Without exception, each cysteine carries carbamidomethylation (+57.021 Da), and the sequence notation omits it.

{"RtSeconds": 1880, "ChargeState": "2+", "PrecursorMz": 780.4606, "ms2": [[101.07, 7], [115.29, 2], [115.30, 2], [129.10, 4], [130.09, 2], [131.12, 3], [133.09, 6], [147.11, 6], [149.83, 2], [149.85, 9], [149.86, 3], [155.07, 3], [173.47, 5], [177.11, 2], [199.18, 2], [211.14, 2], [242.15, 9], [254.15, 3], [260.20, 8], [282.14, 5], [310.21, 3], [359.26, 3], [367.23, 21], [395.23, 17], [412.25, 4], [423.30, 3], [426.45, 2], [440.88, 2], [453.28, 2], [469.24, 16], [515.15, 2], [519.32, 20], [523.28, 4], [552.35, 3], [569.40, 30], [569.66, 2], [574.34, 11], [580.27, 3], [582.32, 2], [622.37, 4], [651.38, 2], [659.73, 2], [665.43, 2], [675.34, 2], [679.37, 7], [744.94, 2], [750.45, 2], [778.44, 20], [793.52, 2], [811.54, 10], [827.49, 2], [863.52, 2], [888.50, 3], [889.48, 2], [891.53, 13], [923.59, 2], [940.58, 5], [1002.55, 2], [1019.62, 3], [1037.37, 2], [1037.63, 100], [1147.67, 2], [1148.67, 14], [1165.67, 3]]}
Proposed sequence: (-17.03)-QGLLQPEK(+114.04)PIVLK, 50%; (-17.03)-QGILQPEK(+114.04)PIVLK, 50%
I/L variants: identical fragment masses.
Precursor neutral mass: 1558.907 Da
Fragment assignments for the first candidate:
imm(Q): 101.07
y(1)-H2O+: 129.10
y(1)-NH3+: 130.09
y(1)+: 147.11
int PI: 211.14
int LQ: 242.15
a(3)+: 254.15
y(2)+: 260.20
b(3)+: 282.14
int PIV: 310.21
y(3)+: 359.26
a(4)+: 367.23
b(4)+: 395.23
int GLLQ: 412.25
int PIVL: 423.30
int K(+114.04)PI: 453.28
int PEK(+114.04): 469.24
y(8)++: 519.32
b(5)+: 523.28
int K(+114.04)PIV: 552.35
y(5)+: 569.40
y(9)-H2O++: 574.34
int EK(+114.04)PI: 582.32
int PEK(+114.04)PI: 679.37
int PEK(+114.04)PIV: 778.44
y(6)+: 811.54
y(7)+: 940.58
y(8)-H2O+: 1019.62
y(8)+: 1037.63
y(9)-H2O+: 1147.67
y(9)-NH3+: 1148.67

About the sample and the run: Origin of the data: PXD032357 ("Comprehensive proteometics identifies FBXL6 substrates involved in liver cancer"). organism=Mus musculus. The sample: material: liver tissue; health: tumour-adjacent tissue. Proteins were proteolysed with trypsin. Precursors were fragmented using HCD; instrument: Orbitrap Fusion.